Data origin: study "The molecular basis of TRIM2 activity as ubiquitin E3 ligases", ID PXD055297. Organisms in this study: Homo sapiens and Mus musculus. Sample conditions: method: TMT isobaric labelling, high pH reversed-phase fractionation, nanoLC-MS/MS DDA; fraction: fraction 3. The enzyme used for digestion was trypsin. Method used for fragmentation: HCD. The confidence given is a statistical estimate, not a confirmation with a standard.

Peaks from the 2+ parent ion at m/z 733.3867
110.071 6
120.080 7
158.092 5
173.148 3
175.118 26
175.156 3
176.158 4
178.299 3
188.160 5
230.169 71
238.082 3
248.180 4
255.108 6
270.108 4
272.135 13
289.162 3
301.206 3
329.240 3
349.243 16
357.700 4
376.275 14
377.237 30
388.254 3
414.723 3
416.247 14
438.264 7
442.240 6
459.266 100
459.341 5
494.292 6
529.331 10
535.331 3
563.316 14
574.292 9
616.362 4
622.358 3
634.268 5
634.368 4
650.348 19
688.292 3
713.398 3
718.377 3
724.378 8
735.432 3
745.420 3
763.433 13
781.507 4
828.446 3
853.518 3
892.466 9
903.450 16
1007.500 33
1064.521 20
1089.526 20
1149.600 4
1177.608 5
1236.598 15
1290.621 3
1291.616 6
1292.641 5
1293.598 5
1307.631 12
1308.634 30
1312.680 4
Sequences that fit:
- (tmt)-FWSLEDGLNR (firm, 99%)
PTMs: a TMT 6/10/11-plex tag on the N-terminus
Share of listed intensity explained: 66%
Cleavages seen: 9 of 9
Measured neutral mass: 1464.759 Da
Stretches of unproven order: none
Fragment matches:
459.266,y4
230.169,cleaved tag
1007.500,b6
377.237,b1
175.118,y1
1064.521,b7
1089.526,y9
650.348,b3
903.450,y8
349.243,a1
563.316,b2
763.433,b4
272.135,y2-NH3
574.292,y5
892.466,b5
724.378,precursor-H2O++
120.080,imm(F)
442.240,y4-NH3
1177.608,b8
158.092,y1-NH3
735.432,a4
622.358,a3
745.420,b4-H2O
289.162,y2